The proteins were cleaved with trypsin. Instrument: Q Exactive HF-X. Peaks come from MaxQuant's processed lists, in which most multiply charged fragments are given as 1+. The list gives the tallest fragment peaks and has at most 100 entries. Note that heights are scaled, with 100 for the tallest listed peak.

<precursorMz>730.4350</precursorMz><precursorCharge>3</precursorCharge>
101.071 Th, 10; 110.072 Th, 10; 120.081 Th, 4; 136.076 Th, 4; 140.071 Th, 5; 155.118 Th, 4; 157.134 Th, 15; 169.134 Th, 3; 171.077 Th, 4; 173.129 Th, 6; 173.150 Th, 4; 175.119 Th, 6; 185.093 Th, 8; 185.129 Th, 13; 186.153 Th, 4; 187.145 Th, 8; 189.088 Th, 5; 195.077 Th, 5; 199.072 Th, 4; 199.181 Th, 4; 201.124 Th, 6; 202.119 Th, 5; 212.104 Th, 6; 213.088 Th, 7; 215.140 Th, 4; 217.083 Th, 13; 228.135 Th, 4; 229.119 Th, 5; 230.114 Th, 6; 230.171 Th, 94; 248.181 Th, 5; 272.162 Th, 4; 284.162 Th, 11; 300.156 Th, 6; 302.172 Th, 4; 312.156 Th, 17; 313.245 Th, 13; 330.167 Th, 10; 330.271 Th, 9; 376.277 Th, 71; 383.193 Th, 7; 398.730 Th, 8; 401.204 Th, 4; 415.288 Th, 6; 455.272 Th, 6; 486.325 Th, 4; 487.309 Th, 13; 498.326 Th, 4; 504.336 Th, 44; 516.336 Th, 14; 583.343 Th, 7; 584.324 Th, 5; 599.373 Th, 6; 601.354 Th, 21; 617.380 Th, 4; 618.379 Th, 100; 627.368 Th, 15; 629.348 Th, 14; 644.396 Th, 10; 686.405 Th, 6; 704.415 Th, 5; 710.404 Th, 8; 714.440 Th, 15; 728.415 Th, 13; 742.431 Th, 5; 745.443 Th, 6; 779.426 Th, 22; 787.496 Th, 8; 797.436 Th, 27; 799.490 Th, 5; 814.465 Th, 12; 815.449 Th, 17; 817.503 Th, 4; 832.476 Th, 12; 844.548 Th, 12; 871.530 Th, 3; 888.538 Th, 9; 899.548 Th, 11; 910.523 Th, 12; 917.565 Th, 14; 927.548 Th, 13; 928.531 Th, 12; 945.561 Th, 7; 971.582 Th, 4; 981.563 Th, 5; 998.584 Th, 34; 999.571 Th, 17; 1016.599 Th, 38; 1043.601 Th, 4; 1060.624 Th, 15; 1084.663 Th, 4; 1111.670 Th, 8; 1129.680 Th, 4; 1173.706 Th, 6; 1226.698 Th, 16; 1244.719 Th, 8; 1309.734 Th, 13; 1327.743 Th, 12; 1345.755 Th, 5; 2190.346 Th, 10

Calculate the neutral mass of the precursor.
With 1.00728 as the proton mass, (m/z − 1.00728) × 3 = 2188.283 Da.

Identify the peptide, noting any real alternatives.
QTGK[+229.1629]TSIAIDTIINQK[+229.1629]
Match confidence: high, 99%

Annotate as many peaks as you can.
a1 101.07, internal IA-CO 157.13, internal TS-H2O 171.08, internal SI-CO 173.13, internal IA 185.13, internal TI-CO 187.15, internal TS 189.09, internal DT-H2O 199.07, internal SI 201.12, a2 202.12, b2-H2O 212.10, b2-NH3 213.09, internal TI 215.14, internal DT 217.08, internal IN 228.14, internal ID 229.12, b2 230.11, cleaved tag 230.17, internal SIA 272.16, internal TSI-H2O 284.16, internal AID 300.16, internal TSI 302.17, internal IDT-H2O 312.16, internal IDT 330.17, y1 376.28, internal AIDT 401.20, internal GK[+229.1629] 415.29, y2-H2O 486.33, y2-NH3 487.31, internal TGK[+229.1629]-H2O 498.33, y2 504.34, internal TGK[+229.1629] 516.34, y3-NH3 601.35, internal TGK[+229.1629]T 617.38, y3 618.38, b4-NH3 627.37, b4 644.40, y4-NH3 714.44, b5-NH3 728.42, b5 745.44, b6-H2O 814.47, b6-NH3 815.45, b6 832.48, y5 844.55, a7 917.57, b7-H2O 927.55, b7-NH3 928.53, b7 945.56, b8-H2O 998.58, b8-NH3 999.57, b8 1016.60, y7-NH3 1043.60, y7 1060.62, b9-H2O 1111.67, b9 1129.68, y8 1173.71, b10-H2O 1226.70, b10 1244.72, b11-H2O 1327.74, b11 1345.76

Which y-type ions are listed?
y1, y2, y3, y5, y7 and y8.

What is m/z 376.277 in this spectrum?
Peak at m/z 376.277, assigned y1: the last residue (K), charge 1+.

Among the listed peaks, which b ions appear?
b2, b4, b5, b6, b7, b8, b9, b10 and b11.

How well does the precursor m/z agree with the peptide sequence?
We calculate m/z 730.4350, so the error is 0.0 ppm.